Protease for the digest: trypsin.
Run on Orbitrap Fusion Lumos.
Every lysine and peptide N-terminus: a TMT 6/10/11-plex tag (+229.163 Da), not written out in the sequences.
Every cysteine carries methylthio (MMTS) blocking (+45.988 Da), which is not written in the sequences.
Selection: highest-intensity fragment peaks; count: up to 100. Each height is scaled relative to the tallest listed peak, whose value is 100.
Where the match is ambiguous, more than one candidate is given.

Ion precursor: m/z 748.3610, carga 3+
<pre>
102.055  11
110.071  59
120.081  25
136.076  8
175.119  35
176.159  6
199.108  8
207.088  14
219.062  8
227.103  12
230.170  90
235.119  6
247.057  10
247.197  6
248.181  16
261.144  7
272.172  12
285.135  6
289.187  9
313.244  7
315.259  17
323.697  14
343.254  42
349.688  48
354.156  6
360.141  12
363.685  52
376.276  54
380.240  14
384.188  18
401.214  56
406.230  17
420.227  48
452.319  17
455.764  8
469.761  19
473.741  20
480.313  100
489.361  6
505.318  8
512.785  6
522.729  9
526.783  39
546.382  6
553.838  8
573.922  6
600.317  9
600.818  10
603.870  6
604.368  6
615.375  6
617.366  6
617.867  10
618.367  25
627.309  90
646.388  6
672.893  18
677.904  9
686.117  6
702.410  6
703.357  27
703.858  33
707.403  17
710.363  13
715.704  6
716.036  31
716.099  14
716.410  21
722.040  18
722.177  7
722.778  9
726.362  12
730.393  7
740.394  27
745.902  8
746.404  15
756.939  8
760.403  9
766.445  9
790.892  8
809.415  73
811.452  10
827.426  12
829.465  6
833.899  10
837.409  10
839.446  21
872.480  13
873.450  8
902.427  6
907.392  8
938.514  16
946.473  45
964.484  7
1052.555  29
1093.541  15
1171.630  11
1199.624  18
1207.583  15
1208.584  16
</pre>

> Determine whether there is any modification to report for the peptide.
Yes, record phosphorylation on S10.

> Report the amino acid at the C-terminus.
Arginine, i.e. R.

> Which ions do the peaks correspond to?
y1 +R 175.119, y3 +PE 401.214, y5 +PE 627.309, y6 +L 740.394, y7 +S(+79.97) 907.392, y8++ +H 522.729, b1 +L 343.254, b2 +H 480.313, b3++ +P 289.187, b4 +C 726.362, b4++ 363.685, b5 +L 839.446, b5++ 420.227, b6 +V 938.514, b6++ 469.761, b7 +N 1052.555, b7++ 526.783, b8 +F 1199.624, b8++ 600.317, y3-NH3 384.188, y7-H3PO4 809.415, y8-H3PO4 946.473, y8-H3PO4++ 473.741, y9-H3PO4 1093.541, y10-H3PO4 1207.583, b10-H3PO4++ 703.357, a1 315.259, a2 452.319, a5 811.452, a8 1171.630, p-H3PO4+++ 715.704, int. PE-CO 199.108, int. PC-CO 219.062, int. PE 227.103, int. HP 235.119, int. PC 247.057, int. FH 285.135, int. PCL 360.141, immonium E 102.055, immonium H 110.071, immonium F 120.081, cleaved tag 230.170, b8++ iso1 600.818, b10-H3PO4++ iso1 703.858, y10-H3PO4 iso1 1208.584

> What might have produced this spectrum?
LHPCLVNFHS(+79.97)LPEPER [0.99]